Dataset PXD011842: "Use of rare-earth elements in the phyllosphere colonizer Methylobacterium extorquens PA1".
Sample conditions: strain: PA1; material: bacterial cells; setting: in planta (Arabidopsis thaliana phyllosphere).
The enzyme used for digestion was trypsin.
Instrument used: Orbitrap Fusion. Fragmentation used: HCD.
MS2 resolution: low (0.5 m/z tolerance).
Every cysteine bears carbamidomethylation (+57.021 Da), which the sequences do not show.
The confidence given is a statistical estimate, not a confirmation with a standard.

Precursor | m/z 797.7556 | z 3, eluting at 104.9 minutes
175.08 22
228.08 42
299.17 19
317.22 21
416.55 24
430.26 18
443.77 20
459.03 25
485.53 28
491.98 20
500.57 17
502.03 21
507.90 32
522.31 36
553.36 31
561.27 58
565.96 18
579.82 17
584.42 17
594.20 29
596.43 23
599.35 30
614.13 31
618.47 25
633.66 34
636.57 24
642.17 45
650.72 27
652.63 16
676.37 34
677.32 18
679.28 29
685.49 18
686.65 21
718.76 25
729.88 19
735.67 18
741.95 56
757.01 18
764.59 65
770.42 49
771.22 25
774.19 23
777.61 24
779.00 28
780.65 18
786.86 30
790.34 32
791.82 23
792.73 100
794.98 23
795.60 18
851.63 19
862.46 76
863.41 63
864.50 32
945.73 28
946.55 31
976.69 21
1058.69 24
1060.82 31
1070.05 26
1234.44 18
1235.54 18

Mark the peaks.
ion	m/z
y1+	175.08
y3+	317.22
y4+	430.26
y5+	561.27
y6+	676.37
y7+	862.46
y11+	1234.44
b2+	228.08
b3+	299.17
b10+	1058.69
p-H2O+++	791.82
y6+ M+1	677.32
y11+ M+1	1235.54

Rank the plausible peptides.
LNAPIEHAVIVGDSIWDMLAAR
Confidence in the match: 0.99

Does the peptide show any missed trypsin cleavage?
No missed cleavages.

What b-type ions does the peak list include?
b2, b3 and b10.

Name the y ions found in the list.
y1, y3, y4, y5, y6, y7 and y11.

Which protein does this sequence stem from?
HAD family hydrolase (BK022_19245, A0A1S1NXI6), residues 158 to 179; it is shared, with other genes numbering 2.